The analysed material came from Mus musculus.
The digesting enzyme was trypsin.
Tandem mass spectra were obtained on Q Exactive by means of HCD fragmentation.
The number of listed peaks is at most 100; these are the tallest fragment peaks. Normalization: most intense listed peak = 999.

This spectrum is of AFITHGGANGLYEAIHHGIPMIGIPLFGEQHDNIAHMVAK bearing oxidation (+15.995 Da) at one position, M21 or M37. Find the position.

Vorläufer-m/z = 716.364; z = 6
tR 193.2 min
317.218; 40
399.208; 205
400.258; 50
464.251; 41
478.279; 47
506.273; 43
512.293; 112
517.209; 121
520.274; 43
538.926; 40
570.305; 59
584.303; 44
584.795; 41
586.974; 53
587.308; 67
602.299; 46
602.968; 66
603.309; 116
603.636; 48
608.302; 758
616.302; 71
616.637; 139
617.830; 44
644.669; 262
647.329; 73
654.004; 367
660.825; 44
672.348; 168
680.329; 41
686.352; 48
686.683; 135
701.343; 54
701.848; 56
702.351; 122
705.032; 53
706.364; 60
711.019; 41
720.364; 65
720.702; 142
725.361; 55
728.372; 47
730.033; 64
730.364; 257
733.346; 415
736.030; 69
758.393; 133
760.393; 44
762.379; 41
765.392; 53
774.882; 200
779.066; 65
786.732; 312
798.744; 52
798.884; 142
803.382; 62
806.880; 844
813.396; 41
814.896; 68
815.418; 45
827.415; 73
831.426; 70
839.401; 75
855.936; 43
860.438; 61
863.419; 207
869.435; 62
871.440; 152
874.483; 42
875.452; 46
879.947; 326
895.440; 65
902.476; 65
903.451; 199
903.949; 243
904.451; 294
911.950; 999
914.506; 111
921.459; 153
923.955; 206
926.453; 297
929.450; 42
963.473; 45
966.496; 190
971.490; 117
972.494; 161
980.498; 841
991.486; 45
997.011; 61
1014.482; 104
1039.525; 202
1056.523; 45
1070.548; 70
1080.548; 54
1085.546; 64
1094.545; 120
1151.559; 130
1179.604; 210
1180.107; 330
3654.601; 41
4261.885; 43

The modified site is M37, giving AFITHGGANGLYEAIHHGIPMIGIPLFGEQHDNIAHM[Oxidation]VAK. Modification at M37 explains y16+++ at 608.302, y14++ at 806.880 and y16++ at 911.950; modification at M21 does not.

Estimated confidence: 0.99
Labelled peaks:
m/z 317.218: y3
m/z 399.208: internal-GIPM
m/z 400.258: y4-CH4SO
m/z 464.251: y4
m/z 512.293: internal-PMIGI
m/z 520.274: b11++
m/z 570.305: b5
m/z 608.302: y16+++
m/z 616.302: b18+++
m/z 616.637: b18+++ iso1
m/z 654.004: b19+++
m/z 672.348: y6
m/z 686.352: b20+++
m/z 701.848: b14++
m/z 730.033: b21+++
m/z 733.346: y13++
m/z 758.393: b15++
m/z 774.882: y14-CH4SO++
m/z 786.732: b23+++
m/z 806.880: y14++
m/z 831.426: y15-CH4SO++
m/z 863.419: y15++
m/z 869.435: b9
m/z 879.947: y16-CH4SO++
m/z 895.440: b17++
m/z 903.451: y16-NH3++
m/z 903.949: y16-NH3++ iso1
m/z 904.451: y16-NH3++ iso2
m/z 911.950: y16++
m/z 923.955: b18++
m/z 926.453: b10
m/z 971.490: b19-H2O++
m/z 980.498: b19++
m/z 997.011: y18++
m/z 1039.525: b11
m/z 1085.546: y29+++
m/z 1094.545: b21++
m/z 1151.559: y10
m/z 1179.604: b23++
m/z 1180.107: b23++ iso1